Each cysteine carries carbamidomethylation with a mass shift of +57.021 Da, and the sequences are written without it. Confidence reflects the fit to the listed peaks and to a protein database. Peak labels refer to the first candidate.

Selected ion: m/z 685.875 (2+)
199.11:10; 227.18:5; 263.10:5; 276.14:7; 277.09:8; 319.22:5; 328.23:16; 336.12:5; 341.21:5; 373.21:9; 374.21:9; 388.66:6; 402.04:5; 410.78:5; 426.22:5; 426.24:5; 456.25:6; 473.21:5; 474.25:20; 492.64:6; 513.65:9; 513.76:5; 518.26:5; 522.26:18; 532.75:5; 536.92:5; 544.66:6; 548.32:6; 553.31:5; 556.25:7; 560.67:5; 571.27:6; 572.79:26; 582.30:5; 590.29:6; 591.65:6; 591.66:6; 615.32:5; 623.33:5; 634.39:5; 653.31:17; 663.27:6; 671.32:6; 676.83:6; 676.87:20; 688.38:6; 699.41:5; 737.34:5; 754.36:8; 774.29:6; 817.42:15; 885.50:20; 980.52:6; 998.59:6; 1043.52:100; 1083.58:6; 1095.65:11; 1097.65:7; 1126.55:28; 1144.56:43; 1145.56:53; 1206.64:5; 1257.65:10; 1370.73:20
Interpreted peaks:
y3 +PEK 373.21
y4 +T 474.25
y6 +TL 688.38
y7 +E 817.42
y9 +PE 1043.52
y9²⁺ 522.26
y10 +T 1144.56
y10²⁺ 572.79
y11 +L 1257.65
b2 +IL 227.18
b3 +T 328.23
y10-H2O 1126.55
b9-H2O 980.52
prec-H2O²⁺ 676.87
prec 1370.73
internal PEETLT 671.32
y10+i 1145.56
Peptide call: ILTPEETLTPEK
Match confidence: 0.99
Alternative assignments: none found
Calculated monoisotopic mass: 1369.7341 Da
Matched intensity: 57%
Protein: SH3 domain containing 21 (SH3D21, F1MWB6)
Observed mass: 1369.735 Da

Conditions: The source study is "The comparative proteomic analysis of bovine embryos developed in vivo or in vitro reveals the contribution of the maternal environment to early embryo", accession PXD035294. The sample is from Bos taurus. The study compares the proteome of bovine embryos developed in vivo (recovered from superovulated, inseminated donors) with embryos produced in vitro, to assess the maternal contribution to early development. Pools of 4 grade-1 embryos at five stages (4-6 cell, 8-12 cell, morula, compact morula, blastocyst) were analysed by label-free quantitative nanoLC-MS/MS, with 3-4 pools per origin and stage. Recorded for this sample: material: pool of 4 embryos; time: blastocyst. Digestion of the proteins employed trypsin. For these measurements the instrument was timsTOF.